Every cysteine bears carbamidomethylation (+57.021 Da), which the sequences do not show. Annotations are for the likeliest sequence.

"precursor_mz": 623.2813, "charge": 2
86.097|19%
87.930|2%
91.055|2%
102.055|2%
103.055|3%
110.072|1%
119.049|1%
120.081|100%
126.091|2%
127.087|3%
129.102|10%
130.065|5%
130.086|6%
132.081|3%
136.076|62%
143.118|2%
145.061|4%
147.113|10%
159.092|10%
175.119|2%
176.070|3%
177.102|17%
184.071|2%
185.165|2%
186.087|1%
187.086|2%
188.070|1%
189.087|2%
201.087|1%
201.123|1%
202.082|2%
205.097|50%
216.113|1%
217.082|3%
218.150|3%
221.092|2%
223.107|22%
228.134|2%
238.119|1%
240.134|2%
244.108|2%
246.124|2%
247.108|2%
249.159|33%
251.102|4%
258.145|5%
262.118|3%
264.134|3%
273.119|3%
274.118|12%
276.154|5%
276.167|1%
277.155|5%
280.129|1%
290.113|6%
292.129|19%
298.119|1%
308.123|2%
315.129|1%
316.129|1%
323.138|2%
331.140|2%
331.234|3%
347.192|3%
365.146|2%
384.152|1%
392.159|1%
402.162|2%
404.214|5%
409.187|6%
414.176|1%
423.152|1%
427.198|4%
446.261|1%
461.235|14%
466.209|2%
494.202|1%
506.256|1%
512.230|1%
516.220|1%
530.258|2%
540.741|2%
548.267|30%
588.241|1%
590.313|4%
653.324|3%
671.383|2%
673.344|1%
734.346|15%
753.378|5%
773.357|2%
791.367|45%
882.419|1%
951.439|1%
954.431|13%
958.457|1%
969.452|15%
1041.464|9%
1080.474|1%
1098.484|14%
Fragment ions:
102.055  imm. E
120.081  imm. F
129.102  y1-H2O+
130.086  y1-NH3+
136.076  imm. Y
145.061  int GS
147.113  y1+
159.092  imm. W
177.102  a2+
184.071  int SGG-H2O
186.087  int GGA
187.086  b2-H2O+
201.087  int AE
202.082  int SGG
205.097  b2+
216.113  int GW-CO
221.092  int YG
223.107  int SY-CO
244.108  int GW
251.102  int SY
258.145  y2-H2O+
264.134  a3+
273.119  int SGGA
274.118  b3-H2O+
276.154  y2+
290.113  int GSY-H2O
292.129  b3+
308.123  int GSY
315.129  int GGAE
331.140  int GWS
347.192  y3+
365.146  int GSYG
404.214  y4+
461.235  y5+
494.202  b5-H2O+
512.230  y10-H2O++
530.258  y6-H2O+
540.741  y11-H2O++
548.267  y6+
734.346  y7+
773.357  y8-H2O+
791.367  y8+
954.431  y9+
1041.464  y10+
1080.474  y11-H2O+
1098.484  y11+
Rank 1: FGSYGWSGGAEK (confidence 99%)
Molecular formula: C57H76N14O18
Calculated mass: 1244.5462 Da
Mass error: +1.5 ppm
Backbone bonds with an ion: 11 of 11
Probable co-eluting peptide: YISEYGSDLAK (2+, m/z 623.30): y2+ 218.150, b2+ 277.155, y3+ 331.234, y4+ 446.261, y6+ 590.313, y7+ 753.378, y8+ 882.419, y9+ 969.452

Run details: Sample details: organism: SEM1b microbial consortium (Ruminiclostridium thermocellum, Coprothermobacter proteolyticus, Methanothermobacter thermautotrophicus and others); material: cells from culture; medium: spruce cellulose medium; time: 23 h. The protease used was trypsin. How were the spectra acquired? On Q Exactive, using HCD.